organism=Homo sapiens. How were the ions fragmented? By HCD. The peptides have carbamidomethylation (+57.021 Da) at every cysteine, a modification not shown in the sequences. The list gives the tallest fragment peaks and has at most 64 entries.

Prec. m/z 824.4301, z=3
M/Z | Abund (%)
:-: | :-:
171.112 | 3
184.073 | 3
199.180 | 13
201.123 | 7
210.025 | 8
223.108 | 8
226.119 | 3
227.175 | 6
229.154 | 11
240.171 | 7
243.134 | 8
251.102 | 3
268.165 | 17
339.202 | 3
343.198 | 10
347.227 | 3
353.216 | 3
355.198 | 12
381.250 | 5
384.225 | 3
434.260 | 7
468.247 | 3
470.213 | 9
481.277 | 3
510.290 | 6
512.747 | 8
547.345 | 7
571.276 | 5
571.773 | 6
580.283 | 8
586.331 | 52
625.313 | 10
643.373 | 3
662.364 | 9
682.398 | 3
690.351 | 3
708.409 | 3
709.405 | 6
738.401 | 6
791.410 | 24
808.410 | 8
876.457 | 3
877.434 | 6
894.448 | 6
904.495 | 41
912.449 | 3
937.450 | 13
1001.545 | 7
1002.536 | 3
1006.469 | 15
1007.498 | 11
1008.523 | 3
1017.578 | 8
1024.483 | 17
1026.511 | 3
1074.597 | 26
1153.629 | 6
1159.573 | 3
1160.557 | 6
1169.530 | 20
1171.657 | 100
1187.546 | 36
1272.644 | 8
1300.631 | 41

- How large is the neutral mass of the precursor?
  It is 2470.268 Da, since (m/z − 1.00728) × 3 gives that value.

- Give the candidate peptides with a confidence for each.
  FQGHPQLESYLPGILEDISSIK (firm)

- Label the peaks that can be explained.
  171.112 is internal GI; 199.180 is internal IL-CO; 201.123 is internal IS; 223.108 is internal SY-CO; 226.119 is internal PQ; 227.175 is internal IL; 243.134 is internal LE; 251.102 is internal SY; 268.165 is internal LPG; 339.202 is internal PQL; 347.227 is y3; 381.250 is internal LPGI; 434.260 is y4; 468.247 is internal PQLE; 470.213 is b4; 510.290 is internal PGILE; 512.747 is b9^2; 547.345 is y5; 586.331 is y11^2; 625.313 is internal PGILED; 662.364 is y6; 791.410 is y7; 808.410 is b7; 904.495 is y8; 937.450 is b8; 1001.545 is y18^2; 1006.469 is b9-H2O; 1017.578 is y9; 1024.483 is b9; 1074.597 is y10; 1169.530 is b10-H2O; 1171.657 is y11; 1187.546 is b10; 1300.631 is b11

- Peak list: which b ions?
  b4, b7, b8, b9, b10 and b11.

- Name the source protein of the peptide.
  Collagen alpha-5(VI) chain (COL6A5, A8TX70), residues 1211 to 1232.

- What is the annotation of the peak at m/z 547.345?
  That's y5 at m/z 547.345, in other words the last 5 residues (ISSIK), charge 1+.

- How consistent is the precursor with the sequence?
  Theory gives m/z 824.4321; the error is then -2.4 ppm.